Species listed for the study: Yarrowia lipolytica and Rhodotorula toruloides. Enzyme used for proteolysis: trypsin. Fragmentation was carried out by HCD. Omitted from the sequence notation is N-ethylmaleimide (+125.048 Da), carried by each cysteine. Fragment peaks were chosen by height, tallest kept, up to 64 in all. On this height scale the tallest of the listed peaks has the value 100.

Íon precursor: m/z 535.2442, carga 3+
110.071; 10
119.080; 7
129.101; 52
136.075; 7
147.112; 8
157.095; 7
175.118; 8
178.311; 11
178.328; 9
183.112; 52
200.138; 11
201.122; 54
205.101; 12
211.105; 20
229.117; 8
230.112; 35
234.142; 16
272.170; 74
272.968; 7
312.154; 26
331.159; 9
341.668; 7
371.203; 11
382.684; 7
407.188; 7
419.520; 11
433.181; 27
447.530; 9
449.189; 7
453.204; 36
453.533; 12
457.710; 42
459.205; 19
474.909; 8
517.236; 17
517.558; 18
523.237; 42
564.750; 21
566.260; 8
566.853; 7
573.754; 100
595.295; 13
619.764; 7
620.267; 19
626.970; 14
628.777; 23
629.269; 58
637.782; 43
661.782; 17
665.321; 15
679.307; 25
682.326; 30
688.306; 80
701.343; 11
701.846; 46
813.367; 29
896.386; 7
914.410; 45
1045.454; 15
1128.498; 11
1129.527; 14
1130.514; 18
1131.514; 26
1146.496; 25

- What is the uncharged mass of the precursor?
  Neutral mass: 1602.711 Da; formula: (m/z − 1.00728) × 3.

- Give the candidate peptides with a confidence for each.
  {"EVTQTMTMSSHHSK": 0.99}

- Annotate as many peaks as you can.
  y1: 147.112
y2: 234.142
y3: 371.203
y5: 595.295
y6: 682.326
y6(2+): 341.668
y7: 813.367
y7(2+): 407.188
y8: 914.410
y8(2+): 457.710
y9: 1045.454
y9(2+): 523.237
y10: 1146.496
y10(2+): 573.754
y11(2+): 637.782
y12(2+): 688.306
y12(3+): 459.205
b2: 229.117
y1-H2O: 129.101
y8-NH3(2+): 449.189
y10-H2O: 1128.498
y10-H2O(2+): 564.750
y11-H2O(2+): 628.777
y11-NH3(2+): 629.269
y12-H2O(2+): 679.307
b2-H2O: 211.105
b3-H2O: 312.154
a2: 201.122
internal-TQ: 230.112
internal-TQT: 331.159
imm. H: 110.071